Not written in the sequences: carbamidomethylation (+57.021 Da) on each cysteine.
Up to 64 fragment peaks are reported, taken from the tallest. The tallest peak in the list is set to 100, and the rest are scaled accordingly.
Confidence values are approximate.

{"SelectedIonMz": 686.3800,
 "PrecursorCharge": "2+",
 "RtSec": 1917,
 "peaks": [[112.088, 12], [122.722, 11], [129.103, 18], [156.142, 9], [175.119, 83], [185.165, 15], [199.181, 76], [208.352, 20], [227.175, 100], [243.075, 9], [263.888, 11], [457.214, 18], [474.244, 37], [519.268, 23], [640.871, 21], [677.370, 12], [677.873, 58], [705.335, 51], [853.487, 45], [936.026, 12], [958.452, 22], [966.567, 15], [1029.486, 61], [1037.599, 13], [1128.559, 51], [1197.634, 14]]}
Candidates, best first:
  ILVANRGEIACR (0.99)
Mods: only the fixed ones
Elemental formula: C57H102N20O17S
Precursor mass error: +0.1 ppm
Explained intensity: 80%
Bonds covered: 6 of 11
Protein's organism: Homo sapiens
Order not shown by the fragments: V3-R6, G7-E8
Peaks accounted for: y(1) (175.119), y(4) (519.268), y(6) (705.335), b(2) (227.175), b(8) (853.487), b(9) (966.567), b(10) (1037.599), b(11) (1197.634), y(8)-NH3 (958.452), y(9)-NH3 (1029.486), y(10)-NH3 (1128.559), a(2) (199.181), precursor-H2O++ (677.370), precursor-NH3++ (677.873), internal NRGE (457.214), imm(R-NH3) (112.088)

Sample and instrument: Biological source: Homo sapiens. Sample details: run type: fraction series; material: kidney cortex biopsy, pooled; fraction: gel slice 10. The proteins had been digested by trypsin. Instrument of acquisition: Q Exactive HF.